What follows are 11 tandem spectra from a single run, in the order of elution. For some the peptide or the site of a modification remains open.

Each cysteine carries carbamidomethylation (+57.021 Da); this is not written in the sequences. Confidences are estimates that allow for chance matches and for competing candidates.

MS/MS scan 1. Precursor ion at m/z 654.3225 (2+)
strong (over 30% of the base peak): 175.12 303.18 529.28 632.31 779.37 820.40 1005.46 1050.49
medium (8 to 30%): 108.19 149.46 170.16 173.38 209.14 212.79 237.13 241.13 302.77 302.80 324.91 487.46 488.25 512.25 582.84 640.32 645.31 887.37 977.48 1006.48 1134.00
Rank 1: TRTEYQPEQR, 0.99
Peak identities: 175.12 is y(1), 241.13 is b(2)-NH3, 303.18 is y(2), 488.25 is b(4), 512.25 is y(4)-NH3, 529.28 is y(4), 645.31 is p-H2O(2+), 779.37 is b(6), 820.40 is y(6), 977.48 is a(8), 1005.46 is b(8), 1050.49 is y(8)

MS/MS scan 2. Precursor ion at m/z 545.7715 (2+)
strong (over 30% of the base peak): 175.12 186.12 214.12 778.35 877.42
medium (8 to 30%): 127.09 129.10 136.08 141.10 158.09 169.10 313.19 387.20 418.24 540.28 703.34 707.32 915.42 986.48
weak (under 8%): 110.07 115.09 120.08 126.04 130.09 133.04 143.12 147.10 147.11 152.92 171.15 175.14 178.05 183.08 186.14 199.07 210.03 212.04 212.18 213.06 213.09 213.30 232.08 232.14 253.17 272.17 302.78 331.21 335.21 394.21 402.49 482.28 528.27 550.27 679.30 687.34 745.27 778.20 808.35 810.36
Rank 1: NVVACESVGR, 0.99
Peak identities: 133.04 is immonium C(cam), 158.09 is y(1)-NH3, 175.12 is y(1), 186.12 is a(2), 214.12 is b(2), 232.08 is int. AC, 232.14 is y(2), 313.19 is b(3), 331.21 is y(3), 418.24 is y(4), 707.32 is y(6), 778.35 is y(7), 877.42 is y(8)

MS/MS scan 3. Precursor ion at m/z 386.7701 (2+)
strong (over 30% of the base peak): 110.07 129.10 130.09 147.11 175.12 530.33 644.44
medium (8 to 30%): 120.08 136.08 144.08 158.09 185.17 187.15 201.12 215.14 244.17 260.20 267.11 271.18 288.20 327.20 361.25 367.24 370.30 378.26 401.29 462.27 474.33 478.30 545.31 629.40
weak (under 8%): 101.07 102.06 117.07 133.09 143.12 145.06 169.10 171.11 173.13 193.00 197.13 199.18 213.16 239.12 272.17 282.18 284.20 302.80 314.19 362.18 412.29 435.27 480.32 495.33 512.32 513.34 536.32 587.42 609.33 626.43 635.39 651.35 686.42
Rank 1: GLKTLLK, 0.55 / anything else, 0.45
Peak identities: 129.10 is y(1)-H2O, 130.09 is y(1)-NH3, 143.12 is a(2), 147.11 is y(1), 171.11 is b(2), 260.20 is y(2), 282.18 is b(3)-NH3, 378.26 is p-NH3(2+), 474.33 is y(4), 495.33 is b(5)-H2O, 513.34 is b(5), 626.43 is b(6)

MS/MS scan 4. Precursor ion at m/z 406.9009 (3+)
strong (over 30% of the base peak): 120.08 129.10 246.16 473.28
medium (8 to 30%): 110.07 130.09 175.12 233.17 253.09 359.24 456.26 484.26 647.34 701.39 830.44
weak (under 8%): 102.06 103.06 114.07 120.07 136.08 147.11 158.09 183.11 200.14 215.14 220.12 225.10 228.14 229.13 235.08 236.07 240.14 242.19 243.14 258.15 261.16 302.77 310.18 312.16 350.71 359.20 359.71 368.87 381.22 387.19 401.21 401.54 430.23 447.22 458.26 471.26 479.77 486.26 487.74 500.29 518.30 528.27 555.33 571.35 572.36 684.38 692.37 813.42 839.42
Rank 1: FLKEEVNIAR, 0.99
Peak identities: 102.06 is immonium E, 120.08 is immonium F, 158.09 is y(1)-NH3, 175.12 is y(1), 229.13 is y(2)-NH3, 233.17 is a(2), 242.19 is int. LK, 246.16 is y(2), 261.16 is b(2), 359.24 is y(3), 387.19 is int. KEE, 456.26 is y(4)-NH3, 471.26 is y(8)-NH3(2+), 473.28 is y(4), 479.77 is y(8)(2+), 486.26 is int. KEEV, 500.29 is b(4)-H2O, 518.30 is b(4), 555.33 is y(5)-NH3, 572.36 is y(5), 647.34 is b(5), 701.39 is y(6), 813.42 is y(7)-NH3, 830.44 is y(7)

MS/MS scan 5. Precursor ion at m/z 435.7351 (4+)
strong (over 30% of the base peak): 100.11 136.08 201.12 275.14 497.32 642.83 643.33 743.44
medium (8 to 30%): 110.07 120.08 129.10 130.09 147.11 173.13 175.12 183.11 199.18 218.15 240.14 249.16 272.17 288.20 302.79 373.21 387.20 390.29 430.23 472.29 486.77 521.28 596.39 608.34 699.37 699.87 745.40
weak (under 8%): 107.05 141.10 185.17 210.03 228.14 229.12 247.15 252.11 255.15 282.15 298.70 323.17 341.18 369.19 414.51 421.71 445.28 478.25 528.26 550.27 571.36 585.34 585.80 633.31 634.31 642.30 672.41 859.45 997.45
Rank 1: EKFYTVINHYNLAK, 0.99
Peak identities: 110.07 is immonium H, 120.08 is immonium F, 129.10 is y(1)-H2O, 130.09 is y(1)-NH3, 136.08 is immonium Y, 147.11 is y(1), 201.12 is y(2)-NH3, 218.15 is y(2), 240.14 is b(2)-H2O, 373.21 is y(6)(2+), 387.20 is b(3)-H2O, 421.71 is y(7)-NH3(2+), 430.23 is y(7)(2+), 445.28 is y(4), 478.25 is y(8)-NH3(2+), 486.77 is y(8)(2+), 528.26 is int. INHY, 550.27 is b(4)-H2O, 608.34 is y(5), 745.40 is y(6), 859.45 is y(7)

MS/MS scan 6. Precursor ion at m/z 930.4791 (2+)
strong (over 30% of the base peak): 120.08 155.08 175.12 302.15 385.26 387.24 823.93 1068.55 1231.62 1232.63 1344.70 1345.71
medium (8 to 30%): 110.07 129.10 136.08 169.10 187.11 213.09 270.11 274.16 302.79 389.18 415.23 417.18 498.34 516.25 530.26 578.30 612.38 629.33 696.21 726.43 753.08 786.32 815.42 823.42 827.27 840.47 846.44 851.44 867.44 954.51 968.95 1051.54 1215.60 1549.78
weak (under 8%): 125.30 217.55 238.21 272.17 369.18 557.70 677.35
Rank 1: VDPGFIYNNNNNLPLR, 0.99
Peak identities: 120.08 is immonium F, 136.08 is immonium Y, 175.12 is y(1), 187.11 is a(2), 270.11 is int. DPG, 302.15 is int. PGF, 369.18 is b(4), 385.26 is y(3), 415.23 is int. PGFI, 417.18 is int. DPGF, 498.34 is y(4), 516.25 is b(5), 578.30 is int. PGFIY, 612.38 is y(5), 629.33 is b(6), 726.43 is y(6), 823.42 is y(14)(2+), 840.47 is y(7), 954.51 is y(8), 1051.54 is y(9)-NH3, 1068.55 is y(9), 1231.62 is y(10), 1232.63 is y(10) M+1, 1344.70 is y(11), 1345.71 is y(11) M+1

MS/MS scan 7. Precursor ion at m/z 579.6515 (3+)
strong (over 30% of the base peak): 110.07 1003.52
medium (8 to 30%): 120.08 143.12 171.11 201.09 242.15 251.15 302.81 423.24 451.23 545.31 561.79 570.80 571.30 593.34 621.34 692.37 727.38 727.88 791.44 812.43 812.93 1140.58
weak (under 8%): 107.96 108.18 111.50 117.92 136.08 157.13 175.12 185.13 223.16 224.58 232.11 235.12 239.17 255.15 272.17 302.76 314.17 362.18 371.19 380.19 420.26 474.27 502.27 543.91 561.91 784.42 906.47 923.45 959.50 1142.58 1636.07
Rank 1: IGLAELHPDVFATTPR, 0.99
Peak identities: 110.07 is immonium H, 120.08 is immonium F, 143.12 is a(2), 157.13 is int. LA-CO, 171.11 is b(2), 175.12 is y(1), 185.13 is int. LA, 201.09 is int. AE, 223.16 is int. LH-CO, 235.12 is int. HP, 242.15 is int. GLA, 251.15 is int. LH, 255.15 is y(2)-NH3, 272.17 is y(2), 314.17 is int. LAE, 371.19 is int. GLAE, 451.23 is int. AELH, 474.27 is y(4), 502.27 is y(9)(2+), 545.31 is y(5), 561.79 is y(10)-H2O(2+), 570.80 is y(10)(2+), 692.37 is y(6), 727.38 is y(13)(2+), 727.88 is y(13)(2+) M+1, 791.44 is y(7), 812.43 is y(15)(2+), 812.93 is y(15)(2+) M+1, 906.47 is y(8), 1003.52 is y(9), 1140.58 is y(10)

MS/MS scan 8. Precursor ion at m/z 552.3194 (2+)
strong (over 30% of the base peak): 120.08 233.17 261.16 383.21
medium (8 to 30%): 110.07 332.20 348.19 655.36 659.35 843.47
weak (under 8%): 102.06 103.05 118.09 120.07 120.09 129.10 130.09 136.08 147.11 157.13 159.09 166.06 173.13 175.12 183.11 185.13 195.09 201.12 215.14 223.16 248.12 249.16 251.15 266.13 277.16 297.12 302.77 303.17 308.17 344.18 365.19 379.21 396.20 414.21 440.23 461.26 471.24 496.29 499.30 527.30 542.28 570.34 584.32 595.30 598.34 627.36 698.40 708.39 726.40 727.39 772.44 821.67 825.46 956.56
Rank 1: FLALYLHGAV, 0.99
Peak identities: 110.07 is immonium H, 118.09 is y(1), 120.08 is immonium F, 136.08 is immonium Y, 157.13 is int. LA-CO, 185.13 is int. LA, 195.09 is int. HG, 223.16 is int. LH-CO, 233.17 is a(2), 249.16 is int. LY-CO, 251.15 is int. LH, 261.16 is b(2), 266.13 is int. HGA, 277.16 is int. LY, 308.17 is int. LHG, 332.20 is b(3), 348.19 is int. ALY, 365.19 is y(4)-H2O, 379.21 is int. LHGA, 383.21 is y(4), 414.21 is int. YLH, 471.24 is int. YLHG, 496.29 is y(5), 527.30 is int. LYLH, 659.35 is y(6), 772.44 is y(7), 843.47 is y(8), 956.56 is y(9)

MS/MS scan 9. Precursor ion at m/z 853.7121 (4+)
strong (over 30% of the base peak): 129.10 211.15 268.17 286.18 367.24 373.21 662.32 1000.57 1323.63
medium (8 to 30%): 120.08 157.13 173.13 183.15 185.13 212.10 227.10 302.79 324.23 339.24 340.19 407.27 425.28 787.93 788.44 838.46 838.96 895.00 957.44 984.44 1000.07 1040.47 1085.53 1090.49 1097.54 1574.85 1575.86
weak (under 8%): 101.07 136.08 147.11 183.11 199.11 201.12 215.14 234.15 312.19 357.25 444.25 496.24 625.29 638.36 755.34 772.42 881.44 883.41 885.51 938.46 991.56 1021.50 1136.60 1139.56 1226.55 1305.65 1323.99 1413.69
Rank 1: GAKPPSVEDGFQTVPLITPLEVNHLQLSAPEK, 0.90
Peak identities: 101.07 is a(2), 120.08 is immonium F, 129.10 is y(1)-H2O, 147.11 is y(1), 312.19 is int. ITP, 324.23 is int. PLI, 340.19 is int. PLE, 373.21 is y(3), 425.28 is int. PLIT, 444.25 is y(4), 772.42 is y(7), 787.93 is y(14)(2+), 788.44 is y(14)(2+) M+1, 838.46 is y(15)(2+), 881.44 is b(9), 885.51 is y(8), 895.00 is y(16)(2+), 938.46 is b(10), 991.56 is y(18)-NH3(2+), 1000.07 is y(18)(2+), 1000.57 is y(18)(2+) M+1, 1085.53 is b(11), 1136.60 is y(10), 1413.69 is b(14), 1574.85 is y(14), 1575.86 is y(14) M+1
Probable co-eluting peptide: ALTVPELTQQMFDSK/2 at m/z 854.44, with 185.13 is b(2), 234.15 is y(2), 286.18 is b(3), 496.24 is y(4), 755.34 is y(6), 883.41 is y(7), 984.44 is y(8), 1323.63 is y(11)

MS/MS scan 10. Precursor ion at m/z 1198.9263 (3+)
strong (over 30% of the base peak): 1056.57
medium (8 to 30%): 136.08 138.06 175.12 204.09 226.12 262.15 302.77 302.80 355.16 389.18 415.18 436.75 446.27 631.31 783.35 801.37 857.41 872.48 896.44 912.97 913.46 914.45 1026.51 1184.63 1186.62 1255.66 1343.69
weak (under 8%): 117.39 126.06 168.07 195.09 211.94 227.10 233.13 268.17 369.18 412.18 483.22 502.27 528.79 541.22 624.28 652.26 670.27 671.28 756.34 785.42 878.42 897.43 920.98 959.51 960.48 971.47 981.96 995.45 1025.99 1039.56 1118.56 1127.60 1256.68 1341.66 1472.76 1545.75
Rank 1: EGSLGDELLPLGYAEPEPQEGASAGAPSPTLDLASR, 0.90
Peak identities: 136.08 is immonium Y, 175.12 is y(1), 226.12 is int. PQ, 227.10 is int. EP, 262.15 is y(2), 268.17 is int. PLG, 355.16 is int. EPQ, 369.18 is b(4)-H2O, 412.18 is int. PQEG, 415.18 is int. LGDE, 436.75 is y(8)(2+), 446.27 is y(4), 483.22 is int. PQEGA, 502.27 is int. PLGYA, 528.79 is y(10)(2+), 541.22 is b(6)-H2O, 631.31 is int. PLGYAE, 670.27 is b(7)-H2O, 783.35 is b(8)-H2O, 801.37 is b(8), 872.48 is y(8), 896.44 is b(9)-H2O, 912.97 is y(19)(2+), 913.46 is y(19)(2+) M+1, 914.45 is b(9), 959.51 is y(9), 1025.99 is y(21)(2+), 1039.56 is y(10)-NH3, 1056.57 is y(10), 1127.60 is y(11), 1184.63 is y(12), 1255.66 is y(13)

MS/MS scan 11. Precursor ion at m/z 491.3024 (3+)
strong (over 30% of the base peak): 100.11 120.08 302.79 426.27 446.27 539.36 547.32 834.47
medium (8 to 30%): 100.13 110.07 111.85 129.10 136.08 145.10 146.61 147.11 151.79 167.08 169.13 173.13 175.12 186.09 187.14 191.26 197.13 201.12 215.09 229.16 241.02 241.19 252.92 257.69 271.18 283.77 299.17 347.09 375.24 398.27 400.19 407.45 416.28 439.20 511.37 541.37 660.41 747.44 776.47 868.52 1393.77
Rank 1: LIAQVLSSITASLR, 0.98
Peak identities: 175.12 is y(1), 271.18 is y(2)-NH3, 299.17 is int. AQV, 375.24 is y(3), 426.27 is b(4), 446.27 is y(4), 547.32 is y(5), 660.41 is y(6), 747.44 is y(7), 834.47 is y(8)

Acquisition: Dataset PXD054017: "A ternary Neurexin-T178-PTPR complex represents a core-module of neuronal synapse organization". The study covers Mus musculus and Rattus norvegicus. Cleaved with trypsin. Fragmentation method: HCD.